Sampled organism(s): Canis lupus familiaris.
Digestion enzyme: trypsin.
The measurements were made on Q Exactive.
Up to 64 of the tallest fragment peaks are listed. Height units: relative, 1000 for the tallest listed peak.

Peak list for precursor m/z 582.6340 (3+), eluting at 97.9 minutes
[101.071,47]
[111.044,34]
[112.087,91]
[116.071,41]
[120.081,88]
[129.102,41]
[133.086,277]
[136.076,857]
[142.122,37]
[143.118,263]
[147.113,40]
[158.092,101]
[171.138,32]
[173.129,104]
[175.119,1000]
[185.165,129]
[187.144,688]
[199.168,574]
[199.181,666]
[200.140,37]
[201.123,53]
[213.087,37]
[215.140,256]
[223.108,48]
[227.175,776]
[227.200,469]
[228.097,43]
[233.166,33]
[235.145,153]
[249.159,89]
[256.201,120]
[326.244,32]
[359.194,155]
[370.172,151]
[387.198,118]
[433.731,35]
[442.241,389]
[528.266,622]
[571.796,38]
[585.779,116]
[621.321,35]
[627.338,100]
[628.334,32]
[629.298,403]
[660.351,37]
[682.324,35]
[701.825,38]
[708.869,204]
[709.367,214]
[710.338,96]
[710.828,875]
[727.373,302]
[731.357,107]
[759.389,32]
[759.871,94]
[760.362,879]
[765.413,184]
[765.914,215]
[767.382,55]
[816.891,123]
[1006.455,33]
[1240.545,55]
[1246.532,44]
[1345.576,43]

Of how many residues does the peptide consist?
A total of 16 residues.

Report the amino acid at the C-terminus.
R = arginine.

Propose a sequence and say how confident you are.
LLVYSDGDRPSGVPDR
How sure: 0.99
Could also be: -

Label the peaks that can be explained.
y1 (175.119), y3 (387.198), y7 (727.373), y8^2+ (442.241), y10^2+ (528.266), y11^2+ (585.779), y12^2+ (629.298), y13^2+ (710.828), y14^2+ (760.362), b2 (227.175), b3 (326.244), y1-17 (158.092), y3-17 (370.172), y7-18 (709.367), y8-17^2+ (433.731), y12-17 (1240.545), y13-18^2+ (701.825), a2 (199.181), PD internal (213.087), imm. R-17 (112.087), imm. Y (136.076)

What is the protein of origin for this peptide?
Ig-like domain-containing protein (A0A8C0P0P9), residues 101 to 116 (shared; other genes: 5).

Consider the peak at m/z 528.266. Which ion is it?
That peak, m/z 528.266, is y10^2+: the last 10 residues (GDRPSGVPDR), charge 2+.